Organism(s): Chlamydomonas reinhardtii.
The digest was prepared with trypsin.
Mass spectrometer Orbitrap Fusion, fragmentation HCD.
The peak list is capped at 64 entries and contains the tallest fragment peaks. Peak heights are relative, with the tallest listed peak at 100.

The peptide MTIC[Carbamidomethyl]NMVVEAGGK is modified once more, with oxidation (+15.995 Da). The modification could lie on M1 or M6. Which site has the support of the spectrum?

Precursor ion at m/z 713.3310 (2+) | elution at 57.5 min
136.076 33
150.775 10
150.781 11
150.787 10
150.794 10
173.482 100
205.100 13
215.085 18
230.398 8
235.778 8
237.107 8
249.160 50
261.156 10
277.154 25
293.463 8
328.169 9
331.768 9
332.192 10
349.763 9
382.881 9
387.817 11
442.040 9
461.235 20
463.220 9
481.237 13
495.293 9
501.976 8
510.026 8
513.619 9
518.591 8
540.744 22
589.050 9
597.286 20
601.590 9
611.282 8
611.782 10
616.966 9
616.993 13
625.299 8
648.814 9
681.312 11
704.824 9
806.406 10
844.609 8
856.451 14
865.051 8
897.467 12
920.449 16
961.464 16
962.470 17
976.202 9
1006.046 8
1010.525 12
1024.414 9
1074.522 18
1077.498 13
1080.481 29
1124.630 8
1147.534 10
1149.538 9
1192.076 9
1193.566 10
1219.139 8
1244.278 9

The modification sits at M6, so the peptide is MTIC[Carbamidomethyl]NM[Oxidation]VVEAGGK. Evidence: y10²⁺ at 540.744, y11²⁺ at 597.286 and y10 at 1080.481. Fits M6. Does not fit M1.

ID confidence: 99%
Peak identities:
mz,ion
205.100,a2
215.085,b2-H2O
261.156,y3
328.169,b3-H2O
332.192,y4
461.235,y5
540.744,y10²⁺
597.286,y11²⁺
806.406,y8
856.451,y9-CH4SO
920.449,y9
1080.481,y10
1193.566,y11